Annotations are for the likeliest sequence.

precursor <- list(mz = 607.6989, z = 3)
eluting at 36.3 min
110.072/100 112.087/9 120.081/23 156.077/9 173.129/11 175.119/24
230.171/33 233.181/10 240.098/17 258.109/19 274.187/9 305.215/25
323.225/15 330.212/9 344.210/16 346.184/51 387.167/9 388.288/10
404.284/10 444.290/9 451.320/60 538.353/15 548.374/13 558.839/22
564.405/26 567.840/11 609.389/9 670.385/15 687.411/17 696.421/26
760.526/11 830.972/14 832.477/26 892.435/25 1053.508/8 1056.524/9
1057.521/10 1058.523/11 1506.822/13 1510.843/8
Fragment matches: imm(R-17) 112.087 | cleaved tag 305.215 | b3^2 344.210 | y1 451.320 | y8-18^2 558.839 | y2 564.405 | y8^2 567.840 | b3-17 670.385 | b3 687.411
Matches: {"[+304.2071]-RPEPPSTSTLK[+304.2071]": "90%"}
Mods: a TMTpro tag on the N-terminus and a TMTpro tag on K11; Share of listed intensity explained: 26%; Bond coverage: 3 of 10; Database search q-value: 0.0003; From protein: E3 ubiquitin-protein ligase RAD18 (RAD18, Q9NS91); Location: 187-197; Species: Homo sapiens; Measured neutral mass: 1820.075 Da; Residues the ladder does not order: R1-E3, P4-T9

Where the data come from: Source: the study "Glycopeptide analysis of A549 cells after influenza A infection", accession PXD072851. The sample: organism: Homo sapiens; influenza A virus; strain: A549; material: cells; fraction: F13. The digesting enzyme was trypsin. Method used for fragmentation: HCD.